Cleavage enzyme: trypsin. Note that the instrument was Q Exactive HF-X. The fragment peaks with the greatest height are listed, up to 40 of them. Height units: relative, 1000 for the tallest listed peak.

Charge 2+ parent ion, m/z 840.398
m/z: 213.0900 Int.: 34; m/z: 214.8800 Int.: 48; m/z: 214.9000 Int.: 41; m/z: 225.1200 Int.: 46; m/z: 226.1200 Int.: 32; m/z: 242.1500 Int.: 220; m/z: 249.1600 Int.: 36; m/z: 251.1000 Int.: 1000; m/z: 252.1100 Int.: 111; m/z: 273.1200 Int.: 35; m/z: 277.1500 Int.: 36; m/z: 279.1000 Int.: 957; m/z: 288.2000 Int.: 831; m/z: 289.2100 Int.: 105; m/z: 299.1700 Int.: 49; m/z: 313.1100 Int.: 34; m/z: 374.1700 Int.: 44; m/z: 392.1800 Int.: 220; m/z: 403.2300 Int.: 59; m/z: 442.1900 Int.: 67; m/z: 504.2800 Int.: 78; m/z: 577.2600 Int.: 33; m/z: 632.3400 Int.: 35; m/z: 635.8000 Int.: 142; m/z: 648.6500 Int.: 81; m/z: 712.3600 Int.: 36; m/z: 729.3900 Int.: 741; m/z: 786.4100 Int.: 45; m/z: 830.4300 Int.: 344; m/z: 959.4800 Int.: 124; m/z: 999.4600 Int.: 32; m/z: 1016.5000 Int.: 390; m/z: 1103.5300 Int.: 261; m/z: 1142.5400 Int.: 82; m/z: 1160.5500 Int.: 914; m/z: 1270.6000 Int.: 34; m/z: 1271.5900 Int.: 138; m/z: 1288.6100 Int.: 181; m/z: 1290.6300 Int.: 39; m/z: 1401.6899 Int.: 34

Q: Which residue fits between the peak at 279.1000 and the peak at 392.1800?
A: The peaks are 113.0800 apart, matching leucine or isoleucine (L/I) with residue mass 113.0841.

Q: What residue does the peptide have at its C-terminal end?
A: Arginine, written R.

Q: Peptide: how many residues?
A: A total of 15 residues.

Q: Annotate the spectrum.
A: 288.2000 [y2]; 403.2300 [y3]; 504.2800 [y4]; 632.3400 [y5]; 729.3900 [y6]; 830.4300 [y7]; 959.4800 [y8]; 1016.5000 [y9]; 1103.5300 [y10]; 1160.5500 [y11]; 1288.6100 [y12]; 1401.6899 [y13]; 279.1000 [b2]; 392.1800 [b3]; 577.2600 [b5]; 712.3600 [y6-NH3]; 999.4600 [y9-NH3]; 1142.5400 [y11-H2O]; 1270.6000 [y12-H2O]; 1271.5900 [y12-NH3]; 635.8000 [y12-H2O^2]; 374.1700 [b3-H2O]; 251.1000 [a2]; 226.1200 [int(PQ)]; 242.1500 [int(LQ)]; 273.1200 [int(QGS)]; 299.1700 [int(LQG)]; 442.1900 [int(PQTD)]

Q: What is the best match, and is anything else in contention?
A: DYLQGSGETPQTDIR 99%

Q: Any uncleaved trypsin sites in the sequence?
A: None present.

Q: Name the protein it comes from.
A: Glucosidase II alpha subunit (Ganab, D3ZAN3), residues 362 to 376 (shared; other genes: 1).

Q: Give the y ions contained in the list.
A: y2, y3, y4, y5, y6, y7, y8, y9, y10, y11, y12 and y13.

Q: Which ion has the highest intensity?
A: At m/z 251.1000 the ion is a2, which denotes the first 2 residues (DY), charge 1+, minus CO.